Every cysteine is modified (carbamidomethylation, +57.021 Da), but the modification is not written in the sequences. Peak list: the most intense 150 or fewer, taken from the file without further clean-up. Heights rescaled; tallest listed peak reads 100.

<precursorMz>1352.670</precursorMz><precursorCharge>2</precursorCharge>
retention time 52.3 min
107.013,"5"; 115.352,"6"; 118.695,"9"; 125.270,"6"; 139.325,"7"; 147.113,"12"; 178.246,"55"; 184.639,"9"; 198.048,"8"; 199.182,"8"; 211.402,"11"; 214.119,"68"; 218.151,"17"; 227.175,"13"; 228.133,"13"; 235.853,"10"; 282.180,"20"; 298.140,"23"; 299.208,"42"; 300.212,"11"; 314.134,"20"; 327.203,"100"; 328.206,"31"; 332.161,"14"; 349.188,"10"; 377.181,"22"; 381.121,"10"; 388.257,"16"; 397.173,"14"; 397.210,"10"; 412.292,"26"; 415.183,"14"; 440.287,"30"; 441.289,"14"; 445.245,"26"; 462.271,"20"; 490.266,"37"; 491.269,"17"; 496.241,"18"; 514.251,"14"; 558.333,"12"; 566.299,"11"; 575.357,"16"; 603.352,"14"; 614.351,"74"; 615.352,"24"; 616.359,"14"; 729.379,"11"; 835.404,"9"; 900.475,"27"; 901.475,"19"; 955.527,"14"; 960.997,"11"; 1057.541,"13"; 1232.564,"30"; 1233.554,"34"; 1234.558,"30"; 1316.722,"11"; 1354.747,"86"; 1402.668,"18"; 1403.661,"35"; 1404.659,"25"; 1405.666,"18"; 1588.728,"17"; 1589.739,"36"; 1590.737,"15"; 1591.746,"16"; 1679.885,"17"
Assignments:
147.113  y1
214.119  b3
218.151  y2
228.133  int. GIG
298.140  int. PEA
299.208  y3-H2O
300.212  y3-H2O 13C
314.134  int. PTD
327.203  b4
328.206  b4 13C
388.257  y4
397.210  int. PEAV
412.292  a5
415.183  int. PTDT
440.287  b5
441.289  b5 13C
514.251  int. PTDTV
575.357  a6
603.352  b6
614.351  y6
615.352  y6 13C
616.359  y6 13C2
835.404  y16-H2O(2+)
900.475  y9
901.475  y9 13C
1232.564  y12
1402.668  y14
Candidate peptides:
1) GGVILYPTDTVWGIGCDATNPEAVAK | 90%
PTMs: only the fixed ones
Calculated monoisotopic mass: 2703.3214 Da
Share of listed intensity explained: 48%
Bonds covered: 11 of 25
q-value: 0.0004
Measured neutral mass: 2703.325 Da
Order taken from the database: G1-V3, P7-W12, G13-I14, G15-D17, A18-N20, P21-E22, A23-V24

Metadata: organism=Prevotella intermedia ATCC 25611 = DSM 20706. Recorded for this sample: strain: ATCC 25611. Enzyme: trypsin. Instrument and fragmentation method: Orbitrap Fusion Lumos, HCD.